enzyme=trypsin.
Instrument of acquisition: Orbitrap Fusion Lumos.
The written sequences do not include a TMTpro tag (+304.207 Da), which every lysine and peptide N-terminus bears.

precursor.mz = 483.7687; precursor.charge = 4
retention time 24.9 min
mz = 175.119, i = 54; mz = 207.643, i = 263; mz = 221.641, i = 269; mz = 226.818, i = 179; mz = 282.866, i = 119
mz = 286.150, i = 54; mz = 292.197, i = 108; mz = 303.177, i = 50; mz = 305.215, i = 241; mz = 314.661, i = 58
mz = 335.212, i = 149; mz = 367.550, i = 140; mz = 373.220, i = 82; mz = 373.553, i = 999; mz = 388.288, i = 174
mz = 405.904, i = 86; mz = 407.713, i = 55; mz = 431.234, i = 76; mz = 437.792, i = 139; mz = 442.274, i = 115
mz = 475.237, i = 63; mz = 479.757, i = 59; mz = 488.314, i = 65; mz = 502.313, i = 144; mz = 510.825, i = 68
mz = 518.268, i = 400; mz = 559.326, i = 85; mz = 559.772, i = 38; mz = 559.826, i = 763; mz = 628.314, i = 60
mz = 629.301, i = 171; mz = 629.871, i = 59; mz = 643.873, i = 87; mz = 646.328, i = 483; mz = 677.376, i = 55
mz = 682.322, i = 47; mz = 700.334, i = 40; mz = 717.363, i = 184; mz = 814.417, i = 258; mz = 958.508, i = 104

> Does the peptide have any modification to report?
None.

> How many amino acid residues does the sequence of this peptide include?
The peptide has 11 residues.

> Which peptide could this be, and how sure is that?
HKEDPAQSQQR
Match confidence: 99%

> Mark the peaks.
175.12 y1 +R, 303.18 y2 +Q, 431.23 y3 +Q, 518.27 y4 +S, 646.33 y5 +Q, 717.36 y6 +A, 814.42 y7 +P, 407.71 y7 2+, 442.27 b1 +H, 221.64 b1 2+, 437.79 b2 2+ +K, 292.20 b2 3+, 502.31 b3 2+ +E, 335.21 b3 3+, 559.83 b4 2+ +D, 373.55 b4 3+, 405.90 b5 3+ +P, 643.87 b6 2+ +A, 286.15 y2-NH3, 628.31 y5-H2O, 629.30 y5-NH3, 314.66 y5-H2O 2+, 700.33 y6-NH3, 677.38 KED internal, 305.22 tag ion